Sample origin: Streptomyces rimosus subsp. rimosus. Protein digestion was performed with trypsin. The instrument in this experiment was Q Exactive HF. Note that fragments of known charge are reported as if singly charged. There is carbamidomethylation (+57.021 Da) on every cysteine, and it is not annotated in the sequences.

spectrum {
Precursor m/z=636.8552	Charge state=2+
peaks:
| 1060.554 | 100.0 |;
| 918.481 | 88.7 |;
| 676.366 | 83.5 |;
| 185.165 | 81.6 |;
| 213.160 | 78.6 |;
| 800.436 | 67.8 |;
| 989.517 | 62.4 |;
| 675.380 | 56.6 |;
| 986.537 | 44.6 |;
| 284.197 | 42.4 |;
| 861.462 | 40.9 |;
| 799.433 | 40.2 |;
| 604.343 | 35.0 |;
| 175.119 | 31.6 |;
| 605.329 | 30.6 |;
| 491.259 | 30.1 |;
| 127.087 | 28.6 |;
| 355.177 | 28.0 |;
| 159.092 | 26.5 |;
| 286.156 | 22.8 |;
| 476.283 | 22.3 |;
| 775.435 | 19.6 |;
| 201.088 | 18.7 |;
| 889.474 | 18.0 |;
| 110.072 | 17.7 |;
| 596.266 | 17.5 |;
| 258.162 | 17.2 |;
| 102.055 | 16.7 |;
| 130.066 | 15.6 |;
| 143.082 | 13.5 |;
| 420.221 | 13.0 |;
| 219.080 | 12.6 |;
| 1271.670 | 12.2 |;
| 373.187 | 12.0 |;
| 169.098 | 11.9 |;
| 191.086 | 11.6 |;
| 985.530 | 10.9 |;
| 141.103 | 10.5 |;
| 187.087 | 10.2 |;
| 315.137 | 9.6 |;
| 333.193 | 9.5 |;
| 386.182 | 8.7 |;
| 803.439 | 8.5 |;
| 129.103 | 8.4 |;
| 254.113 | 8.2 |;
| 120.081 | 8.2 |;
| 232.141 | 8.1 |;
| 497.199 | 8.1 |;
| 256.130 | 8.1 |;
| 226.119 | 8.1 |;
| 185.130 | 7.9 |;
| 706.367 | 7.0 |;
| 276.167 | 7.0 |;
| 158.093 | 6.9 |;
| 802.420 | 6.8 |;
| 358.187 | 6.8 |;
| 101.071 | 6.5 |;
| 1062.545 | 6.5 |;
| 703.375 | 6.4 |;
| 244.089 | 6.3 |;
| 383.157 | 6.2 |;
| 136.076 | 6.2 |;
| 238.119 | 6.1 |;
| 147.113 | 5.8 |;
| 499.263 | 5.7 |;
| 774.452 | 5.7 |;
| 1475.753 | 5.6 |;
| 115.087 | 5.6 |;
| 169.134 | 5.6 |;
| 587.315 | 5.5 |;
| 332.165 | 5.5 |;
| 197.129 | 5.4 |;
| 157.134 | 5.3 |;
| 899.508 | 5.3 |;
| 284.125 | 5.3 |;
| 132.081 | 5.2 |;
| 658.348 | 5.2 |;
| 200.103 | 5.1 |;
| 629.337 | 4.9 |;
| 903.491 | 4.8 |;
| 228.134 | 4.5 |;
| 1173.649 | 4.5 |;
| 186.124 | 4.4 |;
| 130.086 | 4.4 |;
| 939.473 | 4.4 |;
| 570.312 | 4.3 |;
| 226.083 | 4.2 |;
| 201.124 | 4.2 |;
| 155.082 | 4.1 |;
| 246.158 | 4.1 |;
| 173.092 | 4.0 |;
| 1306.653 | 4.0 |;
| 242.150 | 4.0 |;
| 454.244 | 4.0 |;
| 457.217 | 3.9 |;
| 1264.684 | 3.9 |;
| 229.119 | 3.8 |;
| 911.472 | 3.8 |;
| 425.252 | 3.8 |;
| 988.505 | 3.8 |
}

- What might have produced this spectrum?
  - VLAAGWALASGTR (confident)

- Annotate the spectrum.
  1060.554 (y11); 918.481 (y9); 185.165 (a2); 213.160 (b2); 989.517 (y10); 675.380 (y7); 284.197 (b3); 861.462 (y8); 604.343 (y6); 175.119 (y1); 491.259 (y5); 159.092 (imm(W)); 143.082 (internal AA); 420.221 (y4); 333.193 (y3); 386.182 (internal AAGW); 185.130 (internal LA); 276.167 (y2); 158.093 (y1-NH3); 115.087 (internal AA-CO); 157.134 (internal LA-CO); 658.348 (y7-NH3); 200.103 (internal AAG); 1173.649 (y12)

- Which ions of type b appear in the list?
  b2 and b3.

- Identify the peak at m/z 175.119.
  Assignment for m/z 175.119: y1, i.e. the last residue (R), charge 1+.

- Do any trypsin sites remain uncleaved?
  No missed cleavages.